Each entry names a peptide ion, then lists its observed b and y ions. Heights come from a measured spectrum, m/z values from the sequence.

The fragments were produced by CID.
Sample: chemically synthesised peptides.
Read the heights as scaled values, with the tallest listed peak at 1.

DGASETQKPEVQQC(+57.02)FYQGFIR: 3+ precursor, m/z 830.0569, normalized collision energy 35
244.093, 0.010 <b3>
288.203, 0.090 <y2>
331.125, 0.040 <b4>
435.271, 0.080 <y3>
460.167, 0.070 <b5>
465.745, 0.020 <y7(2+)>
492.293, 0.450 <y4>
545.761, 0.070 <y8(2+)>
561.215, 0.080 <b6>
571.770, 0.060 <b11(2+)>
609.790, 0.200 <y9(2+)>
620.352, 0.320 <y5>
635.799, 0.100 <b12(2+)>
673.819, 0.240 <y10(2+)>
689.274, 0.180 <b7>
699.828, 0.290 <b13(2+)>
723.353, 0.120 <y11(2+)>
779.844, 0.350 <b14(2+)>
783.415, 0.570 <y6>
787.875, 0.010 <y12(2+)>
817.369, 0.190 <b8>
836.401, 0.050 <y13(2+)>
853.378, 0.100 <b15(2+)>
900.448, 0.610 <y14(2+)>
914.421, 0.020 <b9>
930.483, 0.490 <y7>
934.910, 0.190 <b16(2+)>
964.478, 0.300 <y15(2+)>
998.939, 0.310 <b17(2+)>
1015.002, 1.000 <y16(2+)>
1027.450, 0.150 <b18(2+)>
1043.464, 0.110 <b10>
1079.523, 0.410 <y17(2+)>
1090.514, 0.470 <y8>
1100.984, 0.140 <b19(2+)>
1123.039, 0.600 <y18(2+)>
1142.532, 0.240 <b11>
1157.526, 0.300 <b20(2+)>
1158.557, 0.130 <y19(2+)>
1218.572, 0.310 <y9>
1270.591, 0.160 <b12>
1346.631, 0.080 <y10>
1398.650, 0.050 <b13>

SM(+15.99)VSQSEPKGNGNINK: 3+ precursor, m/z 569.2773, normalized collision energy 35
235.075, 0.130 <b2>
334.143, 0.060 <b3>
421.175, 0.020 <b4>
471.262, 0.140 <y9(2+)>
524.242, 0.020 <b10(2+)>
535.783, 0.030 <y10(2+)>
545.304, 0.010 <y5>
549.234, 0.040 <b5>
579.299, 0.060 <y11(2+)>
636.266, 0.010 <b6>
643.328, 0.070 <y12(2+)>
686.844, 0.860 <y13(2+)>
716.369, 0.030 <y7>
736.379, 1.000 <y14(2+)>
765.308, 0.020 <b7>
780.360, 0.010 <b15(2+)>
809.896, 0.020 <y15(2+)>
941.516, 0.030 <y9>

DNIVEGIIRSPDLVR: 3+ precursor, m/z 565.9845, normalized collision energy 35
230.077, 0.140 <b2>
343.161, 0.120 <b3>
343.695, 0.020 <y6(2+)>
387.271, 0.040 <y3>
421.746, 0.030 <y7(2+)>
442.230, 0.050 <b4>
478.288, 0.070 <y8(2+)>
505.785, 0.050 <b9(2+)>
534.830, 0.020 <y9(2+)>
549.301, 0.040 <b10(2+)>
599.351, 0.030 <y5>
628.294, 0.270 <b6>
677.396, 1.000 <y12(2+)>
686.383, 0.080 <y6>
733.938, 0.360 <y13(2+)>
741.378, 0.020 <b7>

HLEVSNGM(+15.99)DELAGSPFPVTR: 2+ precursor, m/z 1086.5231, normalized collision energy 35
380.193, 0.089 <b3>
472.288, 0.393 <y4>
479.261, 0.179 <b4>
566.293, 0.036 <b5>
644.830, 0.054 <y12(2+)>
680.336, 0.089 <b6>
716.409, 1.000 <y6>
718.348, 0.018 <y13(2+)>
737.358, 0.054 <b7>
777.349, 0.036 <b15(2+)>
803.441, 0.179 <y7>
847.396, 0.036 <y16(2+)>
850.883, 0.036 <b16(2+)>
860.462, 0.804 <y8>
884.393, 0.071 <b8>
896.930, 0.036 <y17(2+)>
899.409, 0.036 <b17(2+)>
931.500, 0.447 <y9>
948.943, 0.036 <b18(2+)>
999.420, 0.357 <b9>
1017.994, 0.107 <y19(2+)>
1044.584, 0.143 <y10>
1128.463, 0.071 <b10>
1173.626, 0.482 <y11>
1241.547, 0.268 <b11>
1288.653, 0.071 <y12>
1312.584, 0.286 <b12>
1369.605, 0.125 <b13>
1435.689, 0.089 <y13>
1456.637, 0.322 <b14>
1492.710, 0.143 <y14>
1606.753, 0.179 <y15>
1693.785, 0.411 <y16>
1700.758, 0.268 <b16>
1792.853, 0.196 <y17>
1896.880, 0.054 <b18>
1921.896, 0.250 <y18>
1997.927, 0.071 <b19>

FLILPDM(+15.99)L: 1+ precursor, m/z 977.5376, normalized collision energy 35
374.244, 0.020 <b3>
394.164, 0.030 <y3>
487.328, 0.030 <b4>
491.217, 1.000 <y4>
604.301, 0.420 <y5>
699.408, 0.020 <b6>
717.385, 0.090 <y6>
830.469, 0.010 <y7>
846.443, 0.150 <b7>

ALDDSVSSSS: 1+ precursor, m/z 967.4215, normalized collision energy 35
300.155, 0.062 <b3>
367.146, 0.025 <y4>
415.182, 0.185 <b4>
466.214, 0.123 <y5>
502.214, 0.222 <b5>
553.246, 0.247 <y6>
601.283, 1.000 <b6>
668.273, 0.062 <y7>
688.315, 0.729 <b7>
775.347, 0.802 <b8>
783.300, 0.123 <y8>
862.379, 0.926 <b9>

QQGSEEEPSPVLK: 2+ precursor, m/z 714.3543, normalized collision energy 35
257.124, 0.030 <b2>
260.197, 0.040 <y2>
359.265, 0.010 <y3>
385.226, 0.030 <y7(2+)>
401.178, 0.010 <b4>
456.318, 0.150 <y4>
514.269, 0.070 <y9(2+)>
530.221, 0.020 <b5>
543.350, 0.050 <y5>
557.785, 0.010 <y10(2+)>
586.296, 0.040 <y11(2+)>
640.403, 1.000 <y6>
650.325, 0.060 <y12(2+)>
659.263, 0.020 <b6>
769.445, 0.300 <y7>
788.306, 0.060 <b7>
898.488, 0.300 <y8>
972.391, 0.020 <b9>
1027.531, 0.100 <y9>
1114.563, 0.030 <y10>
1168.512, 0.030 <b11>
1171.584, 0.170 <y11>
1281.596, 0.030 <b12>

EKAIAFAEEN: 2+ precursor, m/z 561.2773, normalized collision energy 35
258.145, 0.135 <b2>
262.103, 0.180 <y2>
329.182, 0.101 <b3>
330.689, 0.045 <b6(2+)>
391.146, 0.214 <y3>
430.729, 0.067 <b8(2+)>
442.266, 0.371 <b4>
462.183, 1.000 <y4>
495.251, 0.832 <b9(2+)>
496.756, 0.169 <y9(2+)>
513.303, 0.281 <b5>
609.251, 0.629 <y5>
660.372, 0.641 <b6>
680.289, 0.876 <y6>
731.409, 0.225 <b7>
793.373, 0.067 <y7>
860.451, 0.225 <b8>
864.410, 0.112 <y8>
989.494, 0.472 <b9>

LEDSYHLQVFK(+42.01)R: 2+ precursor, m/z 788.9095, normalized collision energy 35
243.134, 0.070 <b2>
345.224, 0.080 <y2>
358.161, 0.110 <b3>
373.161, 0.020 <b6(2+)>
416.756, 0.010 <y6(2+)>
429.703, 0.020 <b7(2+)>
445.193, 0.060 <b4>
485.285, 0.230 <y7(2+)>
492.293, 0.490 <y3>
493.733, 0.030 <b8(2+)>
543.267, 0.050 <b9(2+)>
566.817, 0.070 <y8(2+)>
591.361, 0.450 <y4>
608.256, 0.080 <b5>
610.333, 0.580 <y9(2+)>
616.801, 0.070 <b10(2+)>
667.846, 0.580 <y10(2+)>
701.854, 0.180 <b11(2+)>
719.420, 0.910 <y5>
732.367, 0.170 <y11(2+)>
745.315, 0.540 <b6>
832.504, 1.000 <y6>
858.399, 0.460 <b7>
969.563, 0.930 <y7>
986.458, 0.330 <b8>
1085.526, 0.360 <b9>
1132.626, 0.180 <y8>
1219.658, 0.070 <y9>
1232.595, 0.120 <b10>
1334.685, 0.080 <y10>
1402.700, 0.180 <b11>
1463.728, 0.010 <y11>

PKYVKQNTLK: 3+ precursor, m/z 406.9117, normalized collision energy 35
147.113, 0.070 <y1>
181.126, 0.010 <y3(2+)>
226.155, 0.120 <b2>
260.197, 0.030 <y2>
302.177, 0.040 <y5(2+)>
308.694, 0.130 <b5(2+)>
361.245, 0.020 <y3>
366.224, 0.090 <y6(2+)>
372.724, 0.070 <b6(2+)>
389.218, 0.170 <b3>
415.758, 0.040 <y7(2+)>
429.745, 0.030 <b7(2+)>
475.287, 0.080 <y4>
480.269, 0.040 <b8(2+)>
488.287, 0.150 <b4>
497.290, 1.000 <y8(2+)>
536.811, 0.210 <b9(2+)>
561.338, 0.250 <y9(2+)>
603.346, 0.130 <y5>
616.382, 0.050 <b5>
731.441, 0.070 <y6>
830.509, 0.010 <y7>